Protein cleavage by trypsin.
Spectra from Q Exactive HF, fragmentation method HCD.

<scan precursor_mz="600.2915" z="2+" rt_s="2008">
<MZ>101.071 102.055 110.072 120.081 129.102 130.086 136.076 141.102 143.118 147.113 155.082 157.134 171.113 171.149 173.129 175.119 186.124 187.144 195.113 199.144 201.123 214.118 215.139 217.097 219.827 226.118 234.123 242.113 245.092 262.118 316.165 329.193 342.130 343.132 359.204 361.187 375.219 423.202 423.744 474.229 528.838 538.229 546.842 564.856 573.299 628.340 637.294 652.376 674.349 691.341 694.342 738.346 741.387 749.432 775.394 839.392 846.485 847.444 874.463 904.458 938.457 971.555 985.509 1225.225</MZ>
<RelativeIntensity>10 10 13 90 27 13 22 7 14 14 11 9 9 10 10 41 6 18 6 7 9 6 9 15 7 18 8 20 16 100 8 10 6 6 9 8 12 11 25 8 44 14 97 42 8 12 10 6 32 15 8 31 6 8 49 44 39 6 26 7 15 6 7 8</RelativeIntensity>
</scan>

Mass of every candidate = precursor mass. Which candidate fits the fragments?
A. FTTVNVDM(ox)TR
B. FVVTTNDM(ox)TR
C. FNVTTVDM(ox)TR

The answer is FNVTTVDM(ox)TR, option C.

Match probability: 99%
What each peak is: 120.081 (immonium F) | 175.119 (y1) | 234.123 (a2) | 245.092 (b2-NH3) | 262.118 (b2) | 359.204 (y3-CH4SO) | 361.187 (b3) | 423.202 (y3) | 474.229 (y4-CH4SO) | 538.229 (y4) | 573.299 (y5-CH4SO) | 637.294 (y5) | 674.349 (y6-CH4SO) | 738.346 (y6) | 775.394 (y7-CH4SO) | 839.392 (y7) | 874.463 (y8-CH4SO) | 938.457 (y8)